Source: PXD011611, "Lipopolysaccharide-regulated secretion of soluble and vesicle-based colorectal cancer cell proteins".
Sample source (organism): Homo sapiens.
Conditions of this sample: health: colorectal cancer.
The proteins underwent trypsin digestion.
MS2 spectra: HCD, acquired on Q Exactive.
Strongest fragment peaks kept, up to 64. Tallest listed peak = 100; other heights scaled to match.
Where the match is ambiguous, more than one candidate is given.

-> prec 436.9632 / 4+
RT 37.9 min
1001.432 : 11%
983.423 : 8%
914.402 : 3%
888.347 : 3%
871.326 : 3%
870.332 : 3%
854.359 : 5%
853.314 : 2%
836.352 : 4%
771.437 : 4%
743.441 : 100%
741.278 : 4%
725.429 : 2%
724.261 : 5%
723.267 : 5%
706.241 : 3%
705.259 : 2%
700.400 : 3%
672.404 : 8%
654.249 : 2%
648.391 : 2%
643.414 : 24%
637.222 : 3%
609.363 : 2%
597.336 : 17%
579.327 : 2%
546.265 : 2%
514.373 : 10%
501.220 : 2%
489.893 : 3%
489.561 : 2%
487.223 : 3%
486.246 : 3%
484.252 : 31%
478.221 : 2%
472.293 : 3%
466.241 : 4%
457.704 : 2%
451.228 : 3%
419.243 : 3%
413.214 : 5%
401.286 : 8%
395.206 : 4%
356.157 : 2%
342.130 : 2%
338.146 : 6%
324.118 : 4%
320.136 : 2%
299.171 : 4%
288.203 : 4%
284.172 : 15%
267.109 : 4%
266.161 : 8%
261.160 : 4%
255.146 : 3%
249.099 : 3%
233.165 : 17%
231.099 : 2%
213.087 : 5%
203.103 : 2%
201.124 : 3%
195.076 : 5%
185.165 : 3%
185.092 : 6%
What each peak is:
284.172  y2 +HK
413.214  y3 +E
484.252  y4 +A
597.336  y5 +L
299.171  y5^2
261.160  b2 +FL
914.402  b8
457.704  b8^2
1001.432  b9 +S
501.220  b9^2
266.161  y2-H2O
395.206  y3-H2O
466.241  y4-H2O
579.327  y5-H2O
983.423  b9-H2O
233.165  a2
320.136  int. AEH-H2O
338.146  int. AEH
451.228  int. LAEH
Candidate sequences: {"FLQEHGSDSFLAEHK": "near certain, 99%"}
PTMs: none | Intensity explained: 35% | Cleavages seen: 7 of 14 | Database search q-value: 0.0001 | From protein: Peptidyl-prolyl cis-trans isomerase FKBP3 (FKBP3, Q00688) | Species: Homo sapiens | Neutral mass: 1743.824 Da